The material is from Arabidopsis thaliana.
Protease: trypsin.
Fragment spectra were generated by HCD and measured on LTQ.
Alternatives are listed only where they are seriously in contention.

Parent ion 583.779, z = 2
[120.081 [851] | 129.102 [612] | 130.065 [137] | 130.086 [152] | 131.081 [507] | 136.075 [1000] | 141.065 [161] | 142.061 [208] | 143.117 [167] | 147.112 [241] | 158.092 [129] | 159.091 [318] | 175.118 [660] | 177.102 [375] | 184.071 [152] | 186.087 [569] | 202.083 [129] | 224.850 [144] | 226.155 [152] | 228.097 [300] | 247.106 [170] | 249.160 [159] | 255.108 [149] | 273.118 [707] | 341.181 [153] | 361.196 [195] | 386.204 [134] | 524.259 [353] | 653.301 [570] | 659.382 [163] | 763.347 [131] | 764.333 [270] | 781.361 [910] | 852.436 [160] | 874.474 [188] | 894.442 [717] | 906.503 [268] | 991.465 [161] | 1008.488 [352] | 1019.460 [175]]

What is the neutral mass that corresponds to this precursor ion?
Mass (neutral) 1165.543 Da, computed as (m/z − 1.00728) × 2.

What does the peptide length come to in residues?
Length: 8 residues.

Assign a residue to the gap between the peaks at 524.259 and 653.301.
The gap comes to 129.042. The residue that fits is glutamate (E), residue mass 129.043.

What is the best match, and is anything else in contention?
(cam)-TNIQEYWR (confidence 0.90)

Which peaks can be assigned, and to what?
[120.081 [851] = ? | 129.102 [612] = ? | 130.065 [137] = ? | 130.086 [152] = ? | 131.081 [507] = a1 | 136.075 [1000] = immonium Y | 141.065 [161] = ? | 142.061 [208] = ? | 143.117 [167] = ? | 147.112 [241] = ? | 158.092 [129] = y1-NH3 | 159.091 [318] = immonium W | 175.118 [660] = y1 | 177.102 [375] = ? | 184.071 [152] = ? | 186.087 [569] = ? | 202.083 [129] = ? | 224.850 [144] = ? | 226.155 [152] = ? | 228.097 [300] = ? | 247.106 [170] = ? | 249.160 [159] = ? | 255.108 [149] = b2-H2O | 273.118 [707] = b2 | 341.181 [153] = ? | 361.196 [195] = y2 | 386.204 [134] = b3 | 524.259 [353] = y3 | 653.301 [570] = y4 | 659.382 [163] = ? | 763.347 [131] = y5-H2O | 764.333 [270] = y5-NH3 | 781.361 [910] = y5 | 852.436 [160] = ? | 874.474 [188] = ? | 894.442 [717] = y6 | 906.503 [268] = ? | 991.465 [161] = y7-NH3 | 1008.488 [352] = y7 | 1019.460 [175] = ?]

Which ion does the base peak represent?
The peak at m/z 136.075 is the ion immonium Y, which here means the immonium ion of tyrosine.

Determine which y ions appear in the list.
y1, y2, y3, y4, y5, y6 and y7.

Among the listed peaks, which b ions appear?
b2 and b3.

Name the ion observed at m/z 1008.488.
m/z 1008.488 is assigned as y7, that is, the last 7 residues (NIQEYWR), charge 1+.